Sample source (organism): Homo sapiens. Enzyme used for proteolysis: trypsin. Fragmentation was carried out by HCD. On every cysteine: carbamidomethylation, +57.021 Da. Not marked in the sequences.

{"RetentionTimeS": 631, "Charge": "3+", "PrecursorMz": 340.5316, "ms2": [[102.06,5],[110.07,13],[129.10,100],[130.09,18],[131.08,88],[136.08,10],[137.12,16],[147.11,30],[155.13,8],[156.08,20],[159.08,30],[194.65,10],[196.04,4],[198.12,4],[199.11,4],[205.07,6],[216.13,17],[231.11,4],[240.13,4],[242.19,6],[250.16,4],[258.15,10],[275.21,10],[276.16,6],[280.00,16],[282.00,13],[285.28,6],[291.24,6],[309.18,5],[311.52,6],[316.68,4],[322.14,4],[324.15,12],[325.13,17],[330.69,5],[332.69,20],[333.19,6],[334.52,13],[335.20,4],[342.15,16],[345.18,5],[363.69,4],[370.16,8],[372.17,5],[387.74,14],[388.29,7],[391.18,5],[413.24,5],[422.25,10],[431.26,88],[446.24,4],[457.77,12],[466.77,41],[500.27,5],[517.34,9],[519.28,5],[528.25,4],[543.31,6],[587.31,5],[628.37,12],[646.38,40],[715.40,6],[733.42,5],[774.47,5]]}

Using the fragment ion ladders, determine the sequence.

The neutral mass calculated from the precursor m/z 340.5316 and charge 3+ is 1018.573 Da.

y ladder as read from the C-terminus, with water plus a proton (19.018) as the base:
y1 147.11: +128.09 = K
y2 275.21: +128.10 = K
y3 388.29: +113.08 = L/I
y4 517.34: +129.05 = E
y5 646.38: +129.04 = E
y6 774.47: +128.09 = K
From the last y ion to the whole peptide (MH+): 245.11 = a stretch of undetermined residues

Partial sequence: [245.11 Da]KEELKK. I and L are not distinguished.

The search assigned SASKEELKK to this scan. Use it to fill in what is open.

- SAS: calculated 245.101, observed 245.11
Whole peptide: calculated 1018.566 Da, measured 1018.573.

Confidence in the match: 99%
Peaks accounted for: {"129.10": "y1-H2O", "131.08": "a2", "431.26": "y7 2+", "466.77": "y8 2+", "646.38": "y5", "147.11": "y1", "159.08": "b2", "130.09": "y1-NH3", "216.13": "int(SK)", "387.74": "y6 2+", "457.77": "y8-H2O 2+", "628.37": "y5-H2O", "422.25": "y7-H2O 2+", "275.21": "y2", "258.15": "int(KE)", "194.65": "y3 2+", "517.34": "y4", "388.29": "y3", "242.19": "int(LK)", "311.52": "y8 3+", "500.27": "int(KEEL)", "774.47": "y6", "372.17": "int(EEL)", "345.18": "int(SKE)", "102.06": "imm E", "240.13": "int(KE-H2O)", "198.12": "int(SK-H2O)", "250.16": "y4-H2O 2+"}